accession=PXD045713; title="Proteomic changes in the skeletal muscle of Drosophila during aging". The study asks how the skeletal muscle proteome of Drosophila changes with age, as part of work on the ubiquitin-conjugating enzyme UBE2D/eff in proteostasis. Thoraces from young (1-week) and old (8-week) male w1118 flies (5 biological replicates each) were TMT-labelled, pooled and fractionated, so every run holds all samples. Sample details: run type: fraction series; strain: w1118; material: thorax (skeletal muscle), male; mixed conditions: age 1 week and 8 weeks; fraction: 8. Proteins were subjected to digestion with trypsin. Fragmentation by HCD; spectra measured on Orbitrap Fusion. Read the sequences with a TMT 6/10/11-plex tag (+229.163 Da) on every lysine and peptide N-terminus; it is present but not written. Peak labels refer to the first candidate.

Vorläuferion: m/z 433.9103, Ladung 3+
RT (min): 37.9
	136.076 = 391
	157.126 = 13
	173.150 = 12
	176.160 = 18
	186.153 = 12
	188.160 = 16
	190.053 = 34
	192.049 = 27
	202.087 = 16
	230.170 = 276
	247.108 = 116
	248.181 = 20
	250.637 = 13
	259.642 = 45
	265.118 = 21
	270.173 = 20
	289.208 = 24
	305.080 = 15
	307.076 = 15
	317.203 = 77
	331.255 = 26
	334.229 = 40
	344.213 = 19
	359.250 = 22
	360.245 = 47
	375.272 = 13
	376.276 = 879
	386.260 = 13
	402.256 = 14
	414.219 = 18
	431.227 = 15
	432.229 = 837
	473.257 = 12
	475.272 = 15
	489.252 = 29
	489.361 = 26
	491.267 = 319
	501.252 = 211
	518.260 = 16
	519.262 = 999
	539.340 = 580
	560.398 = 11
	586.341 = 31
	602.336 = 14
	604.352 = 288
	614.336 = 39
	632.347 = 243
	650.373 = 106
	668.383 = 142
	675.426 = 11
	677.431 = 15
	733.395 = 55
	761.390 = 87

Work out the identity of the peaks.
mz,ion
136.076,immonium Y
230.170,tag ion
270.173,y(2)^2
289.208,a(1)
317.203,b(1)
359.250,y(1)-NH3
376.276,y(1)
414.219,b(2)-H2O
432.229,b(2)
491.267,a(3)
501.252,b(3)-H2O
519.262,b(3)
539.340,y(2)
604.352,a(4)
614.336,b(4)-H2O
632.347,b(4)
650.373,y(3)-H2O
668.383,y(3)
733.395,a(5)
761.390,b(5)

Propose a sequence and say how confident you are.
1. SDSLEYK (prob. 98%)